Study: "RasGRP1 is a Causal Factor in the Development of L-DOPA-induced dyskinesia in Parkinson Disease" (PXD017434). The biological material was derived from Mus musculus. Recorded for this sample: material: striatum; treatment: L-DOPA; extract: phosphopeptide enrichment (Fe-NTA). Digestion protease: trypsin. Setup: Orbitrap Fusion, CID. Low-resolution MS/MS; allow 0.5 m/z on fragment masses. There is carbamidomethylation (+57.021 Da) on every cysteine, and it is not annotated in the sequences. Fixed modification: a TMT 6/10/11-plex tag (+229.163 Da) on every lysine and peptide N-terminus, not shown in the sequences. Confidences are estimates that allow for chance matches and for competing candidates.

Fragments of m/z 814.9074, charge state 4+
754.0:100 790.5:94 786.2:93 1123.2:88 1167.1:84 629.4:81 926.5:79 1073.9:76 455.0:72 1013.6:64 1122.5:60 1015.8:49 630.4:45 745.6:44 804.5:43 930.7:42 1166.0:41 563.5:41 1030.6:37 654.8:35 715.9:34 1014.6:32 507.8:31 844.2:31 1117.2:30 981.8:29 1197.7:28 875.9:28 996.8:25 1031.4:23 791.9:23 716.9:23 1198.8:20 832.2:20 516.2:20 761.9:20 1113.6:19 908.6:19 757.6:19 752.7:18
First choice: GTQLPTVSPSPPVM[+15.9949]IPTVPHTEYIEGS[+79.9663]P, likely, 65%; GTQLPTVSPSPPVM[+15.9949]IPTVPHT[+79.9663]EYIEGSP, unlikely, 15%; another sequence or form, unlikely, 20%
Source protein: Microtubule-associated protein 6 (Map6, Q7TSJ2)
Residues: 879-906
Taxon: Mus musculus
Fragment annotation, taking the likeliest candidate: y13²⁺ 754.0, y18²⁺ 1030.6, y20²⁺ 1122.5, y21²⁺ 1166.0, b3 516.2, b4 629.4, b7 926.5, b8 1013.6, b10 1197.7, b15²⁺ 875.9, y20-H2O²⁺ 1113.6, b7-H2O 908.6, y18-H3PO4²⁺ or y17²⁺ 981.8, precursor-H3PO4⁴⁺ 790.5, b8 M+1 1014.6, b10 M+1 1198.8